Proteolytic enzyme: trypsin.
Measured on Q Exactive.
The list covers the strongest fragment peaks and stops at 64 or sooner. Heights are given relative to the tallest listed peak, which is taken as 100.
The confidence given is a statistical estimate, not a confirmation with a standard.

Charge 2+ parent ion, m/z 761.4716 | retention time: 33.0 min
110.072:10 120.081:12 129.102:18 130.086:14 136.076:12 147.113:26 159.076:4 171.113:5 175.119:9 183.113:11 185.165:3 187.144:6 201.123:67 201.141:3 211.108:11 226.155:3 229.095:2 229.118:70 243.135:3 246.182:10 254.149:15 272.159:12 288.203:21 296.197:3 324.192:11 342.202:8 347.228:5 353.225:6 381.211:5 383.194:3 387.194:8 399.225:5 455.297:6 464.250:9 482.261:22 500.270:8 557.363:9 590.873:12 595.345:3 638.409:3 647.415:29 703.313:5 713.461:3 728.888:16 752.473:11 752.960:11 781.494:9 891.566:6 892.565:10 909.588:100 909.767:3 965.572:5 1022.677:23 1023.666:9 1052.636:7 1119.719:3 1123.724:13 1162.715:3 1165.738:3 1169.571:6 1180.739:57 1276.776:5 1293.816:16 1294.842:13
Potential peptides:
1. EVIGTLPVRPLTVK 50%
2. EVLGTLPVRPLTVK 50%
Neutral mass: 1520.929 Da
Peak labels, taking the likeliest candidate:
y1	147.113
y2	246.182
y3	347.228
y5	557.363
y6	713.461
y8	909.588
y8^2	455.297
y9	1022.677
y10	1123.724
y11	1180.739
y11^2	590.873
y12	1293.816
y12^2	647.415
b2	229.118
b3	342.202
b4	399.225
b5	500.270
b9	965.572
b12	1276.776
y1-H2O	129.102
y1-NH3	130.086
y8-H2O	891.566
y8-NH3	892.565
y11-H2O	1162.715
y12-H2O^2	638.409
b2-H2O	211.108
b3-H2O	324.192
b4-H2O	381.211
b5-H2O	482.261
b6-H2O	595.345
a2	201.123
parent-H2O^2	752.473
parent-NH3^2	752.960
int GT	159.076
int IG	171.113
int IGT-H2O	254.149
int IGT	272.159